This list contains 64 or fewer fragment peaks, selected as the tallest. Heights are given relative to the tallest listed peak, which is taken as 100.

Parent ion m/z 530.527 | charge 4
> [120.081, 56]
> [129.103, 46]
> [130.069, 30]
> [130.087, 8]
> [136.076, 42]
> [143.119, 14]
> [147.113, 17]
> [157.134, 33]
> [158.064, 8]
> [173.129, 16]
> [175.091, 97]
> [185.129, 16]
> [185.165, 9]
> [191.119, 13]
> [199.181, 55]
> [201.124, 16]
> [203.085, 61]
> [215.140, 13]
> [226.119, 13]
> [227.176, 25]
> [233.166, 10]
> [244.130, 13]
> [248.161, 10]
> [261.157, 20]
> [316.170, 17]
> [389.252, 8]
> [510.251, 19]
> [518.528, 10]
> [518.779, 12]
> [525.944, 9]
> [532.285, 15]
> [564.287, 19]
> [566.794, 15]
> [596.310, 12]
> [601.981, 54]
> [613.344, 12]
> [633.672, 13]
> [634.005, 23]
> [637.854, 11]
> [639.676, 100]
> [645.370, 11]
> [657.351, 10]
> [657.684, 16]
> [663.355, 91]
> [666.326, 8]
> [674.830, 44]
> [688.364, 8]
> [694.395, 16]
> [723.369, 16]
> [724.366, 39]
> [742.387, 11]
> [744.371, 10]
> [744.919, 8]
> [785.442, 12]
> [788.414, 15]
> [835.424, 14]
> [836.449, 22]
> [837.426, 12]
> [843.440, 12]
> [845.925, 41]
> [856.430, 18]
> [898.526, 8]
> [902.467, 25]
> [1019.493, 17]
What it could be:
- MALLDKVSEIYNESHKNK | very strong, 99%
Modified residues: none | Formula: C92H151N25O30S | Calculated mass: 2118.0779 Da | Intensity explained: 67% | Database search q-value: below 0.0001 | Measured neutral mass: 2118.079 Da | Residues the ladder does not order: S8-E9, S14-H15
What each peak is:
  129.103 y(1)-18
  130.087 y(1)-17
  136.076 immonium Y
  147.113 y(1)
  157.134 internal AL-28
  175.091 a(2)
  185.129 internal AL
  199.181 internal LL-28
  203.085 b(2)
  227.176 internal LL
  244.130 y(2)-17
  261.157 y(2)
  316.170 b(3)
  389.252 y(3)
  510.251 y(8)(2+)
  525.944 y(13)(3+)
  564.287 y(14)(3+)
  566.794 y(9)(2+)
  601.981 y(15)(3+)
  613.344 y(5)
  639.676 y(16)(3+)
  663.355 y(17)(3+)
  674.830 y(11)(2+)
  724.366 y(12)(2+)
  742.387 y(6)
  788.414 y(13)(2+)
  845.925 y(14)(2+)
  856.430 y(7)
  902.467 y(15)(2+)
  1019.493 y(8)

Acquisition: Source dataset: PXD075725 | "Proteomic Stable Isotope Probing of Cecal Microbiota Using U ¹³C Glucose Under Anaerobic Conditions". Digestion protease: trypsin. Precursors were fragmented using HCD; instrument: Orbitrap Fusion Lumos.